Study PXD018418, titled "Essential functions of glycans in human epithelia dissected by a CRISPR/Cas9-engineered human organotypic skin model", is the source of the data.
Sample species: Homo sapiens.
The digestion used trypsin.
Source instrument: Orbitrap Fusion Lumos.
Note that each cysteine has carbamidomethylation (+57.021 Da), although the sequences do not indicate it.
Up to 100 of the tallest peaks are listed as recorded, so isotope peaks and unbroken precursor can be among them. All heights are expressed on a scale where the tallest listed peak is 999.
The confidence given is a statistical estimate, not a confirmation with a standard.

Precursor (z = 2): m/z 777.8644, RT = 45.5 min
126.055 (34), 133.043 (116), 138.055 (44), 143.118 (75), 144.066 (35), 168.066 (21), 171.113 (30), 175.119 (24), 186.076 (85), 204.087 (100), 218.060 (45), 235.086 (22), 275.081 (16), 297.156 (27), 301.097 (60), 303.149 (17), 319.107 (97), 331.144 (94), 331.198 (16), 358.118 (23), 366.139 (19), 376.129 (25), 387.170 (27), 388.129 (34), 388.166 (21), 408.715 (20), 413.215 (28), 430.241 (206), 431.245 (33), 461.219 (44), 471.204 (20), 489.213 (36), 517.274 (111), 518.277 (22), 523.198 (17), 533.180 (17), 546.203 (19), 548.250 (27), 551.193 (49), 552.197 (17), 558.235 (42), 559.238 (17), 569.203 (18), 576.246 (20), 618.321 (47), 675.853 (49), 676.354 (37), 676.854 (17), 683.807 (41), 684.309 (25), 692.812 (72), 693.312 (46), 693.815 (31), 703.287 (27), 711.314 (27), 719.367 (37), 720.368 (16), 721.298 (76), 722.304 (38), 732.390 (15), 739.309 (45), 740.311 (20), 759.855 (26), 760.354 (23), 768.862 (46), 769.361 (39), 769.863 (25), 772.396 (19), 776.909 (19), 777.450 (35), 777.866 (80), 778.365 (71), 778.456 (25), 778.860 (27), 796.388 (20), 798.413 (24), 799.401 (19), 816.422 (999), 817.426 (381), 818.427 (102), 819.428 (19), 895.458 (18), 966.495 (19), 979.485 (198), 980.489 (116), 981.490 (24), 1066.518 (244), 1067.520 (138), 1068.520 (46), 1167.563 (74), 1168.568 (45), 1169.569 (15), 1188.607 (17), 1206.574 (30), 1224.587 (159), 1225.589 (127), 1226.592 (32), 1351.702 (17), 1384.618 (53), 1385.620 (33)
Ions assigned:
mz,ion
175.119,y_1
430.241,y_4
517.274,y_5
618.321,y_6
719.367,y_7
816.422,y_8
408.715,y_8++
979.485,y_9
1066.518,y_10
1167.563,y_11
1224.587,y_12
1384.618,y_13
692.812,y_13++
171.113,b_2
331.144,b_3
388.166,b_4
489.213,b_5
576.246,b_6
739.309,b_7
413.215,y_4-NH3
798.413,y_8-H2O
799.401,y_8-NH3
1206.574,y_12-H2O
683.807,y_13-H2O++
471.204,b_5-H2O
558.235,b_6-H2O
721.298,b_7-H2O
143.118,a_2
303.149,a_3
461.219,a_5
548.250,a_6
711.314,a_7
768.862,p-H2O++
777.866,p++
218.060,internal CG
301.097,internal CGT-H2O
319.107,internal CGT
133.043,imm(C(cam))
431.245,y_4 isotope
518.277,y_5 isotope
559.238,b_6-H2O isotope
684.309,y_13-H2O++ isotope
693.312,y_13++ isotope
693.815,y_13++ 2nd isotope
720.368,y_7 isotope
722.304,b_7-H2O isotope
740.311,b_7 isotope
769.361,p-H2O++ isotope
769.863,p-H2O++ 2nd isotope
778.365,p++ isotope
778.860,p++ 2nd isotope
817.426,y_8 isotope
818.427,y_8 2nd isotope
819.428,y_8 3rd isotope
980.489,y_9 isotope
981.490,y_9 2nd isotope
1067.520,y_10 isotope
1068.520,y_10 2nd isotope
1168.568,y_11 isotope
1169.569,y_11 2nd isotope
1225.589,y_12 isotope
1226.592,y_12 2nd isotope
1385.620,y_13 isotope
Rank 1: GICGTSYPTTSPGTR
Conf.: 99%
Molecular formula: C64H103N19O24S
Precursor mass error: -0.1 ppm
Measured neutral mass: 1553.714 Da